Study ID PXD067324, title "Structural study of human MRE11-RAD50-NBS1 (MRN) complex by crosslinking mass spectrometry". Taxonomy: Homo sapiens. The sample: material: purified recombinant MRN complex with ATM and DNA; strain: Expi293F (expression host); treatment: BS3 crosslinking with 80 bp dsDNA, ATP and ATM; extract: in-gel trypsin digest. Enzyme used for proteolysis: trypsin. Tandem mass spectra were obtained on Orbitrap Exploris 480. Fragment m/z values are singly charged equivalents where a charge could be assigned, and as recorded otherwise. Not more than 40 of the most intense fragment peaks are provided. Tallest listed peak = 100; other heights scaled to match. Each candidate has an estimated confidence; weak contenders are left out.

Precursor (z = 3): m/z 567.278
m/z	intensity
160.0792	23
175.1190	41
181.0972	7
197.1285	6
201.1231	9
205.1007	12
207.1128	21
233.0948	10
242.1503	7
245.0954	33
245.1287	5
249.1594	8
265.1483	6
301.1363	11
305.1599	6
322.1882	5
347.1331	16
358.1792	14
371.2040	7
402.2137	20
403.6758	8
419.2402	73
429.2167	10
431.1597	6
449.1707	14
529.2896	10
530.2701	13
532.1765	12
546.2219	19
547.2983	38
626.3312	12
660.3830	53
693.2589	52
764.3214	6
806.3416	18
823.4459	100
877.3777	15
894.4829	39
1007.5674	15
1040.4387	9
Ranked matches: {"MTTDPM(ox)LAYLQPFR": "99%"}
Modified residues: oxidation on M6; Formula: C76H118N18O22S2; Explained intensity: 82%; Bond coverage: 11 of 13; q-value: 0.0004; Protein match: Serine-protein kinase ATM (ATM, Q13315); Residues: 1755-1768; Species: Homo sapiens
Fragment matches:
175.1190 → y1
205.1007 → a2
233.0948 → b2
242.1503 → internal LQ
245.0954 → internal PM(ox)
245.1287 → internal PF
305.1599 → y2-NH3
322.1882 → y2
358.1792 → internal PM(ox)L
402.2137 → y3-NH3
419.2402 → y3
429.2167 → internal PM(ox)LA
431.1597 → b4-H2O
449.1707 → b4
529.2896 → y4-H2O
530.2701 → y4-NH3
546.2219 → b5
547.2983 → y4
626.3312 → y10++
660.3830 → y5
693.2589 → b6
806.3416 → b7
823.4459 → y6
877.3777 → b8
894.4829 → y7
1007.5674 → y8
1040.4387 → b9